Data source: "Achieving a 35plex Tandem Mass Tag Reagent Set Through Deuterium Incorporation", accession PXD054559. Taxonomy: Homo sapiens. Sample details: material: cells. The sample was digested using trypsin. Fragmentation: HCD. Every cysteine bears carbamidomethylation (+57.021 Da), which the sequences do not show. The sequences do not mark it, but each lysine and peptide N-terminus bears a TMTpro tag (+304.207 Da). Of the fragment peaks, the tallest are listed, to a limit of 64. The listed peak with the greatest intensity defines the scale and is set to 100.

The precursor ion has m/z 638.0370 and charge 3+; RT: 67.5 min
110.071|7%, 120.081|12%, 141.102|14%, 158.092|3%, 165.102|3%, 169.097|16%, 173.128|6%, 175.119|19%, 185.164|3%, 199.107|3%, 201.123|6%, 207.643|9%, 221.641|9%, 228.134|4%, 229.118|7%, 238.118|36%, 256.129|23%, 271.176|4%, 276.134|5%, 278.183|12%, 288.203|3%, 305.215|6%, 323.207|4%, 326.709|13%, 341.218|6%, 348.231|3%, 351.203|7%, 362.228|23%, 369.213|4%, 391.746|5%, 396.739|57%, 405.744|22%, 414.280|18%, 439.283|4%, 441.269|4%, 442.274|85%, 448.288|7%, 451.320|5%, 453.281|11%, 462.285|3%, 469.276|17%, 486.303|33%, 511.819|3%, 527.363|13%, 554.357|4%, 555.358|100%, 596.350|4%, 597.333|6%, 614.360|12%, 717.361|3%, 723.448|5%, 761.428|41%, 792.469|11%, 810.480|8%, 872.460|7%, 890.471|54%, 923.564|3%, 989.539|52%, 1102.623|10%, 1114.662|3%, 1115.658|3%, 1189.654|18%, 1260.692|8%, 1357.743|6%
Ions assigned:
mz,ion
175.119,y1 +R
288.203,y2 +L
486.303,y4 +PT
614.360,y5 +Q
761.428,y6 +F
890.471,y7 +E
989.539,y8 +V
1102.623,y9 +I
1189.654,y10 +S
1260.692,y11 +A
1357.743,y12 +P
442.274,b1 +H
221.641,b1^2+
555.358,b2 +L
278.183,b2^2+
326.709,b3^2+ +P
723.448,b4 +A
362.228,b4^2+
810.480,b5 +S
405.744,b5^2+
923.564,b6 +I
462.285,b6^2+
511.819,b7^2+ +V
158.092,y1-NH3
271.176,y2-NH3
469.276,y4-NH3
596.350,y5-H2O
597.333,y5-NH3
872.460,y7-H2O
792.469,b5-H2O
396.739,b5-H2O^2+
453.281,b6-H2O^2+
414.280,a1
527.363,a2
141.102,internal PA-CO
169.097,internal PA
173.128,internal SI-CO
199.107,internal PT
201.123,internal SI
229.118,internal VE
238.118,internal PAS-H2O
256.129,internal PAS
276.134,internal FQ
369.213,internal LPAS
110.071,immonium H
120.081,immonium F
305.215,whole tag
Interpretation: HLPASIVEFQPTLR - 0.99
Chemical formula: C82[13C]7H143N21[15N]2O23
Calculated mass: 1911.0903 Da
Cleavages seen: 12 of 13
Source protein: Conserved oligomeric Golgi complex subunit 1 (COG1, Q8WTW3)
Taxon: Homo sapiens
Residues the ladder does not order: P11-T12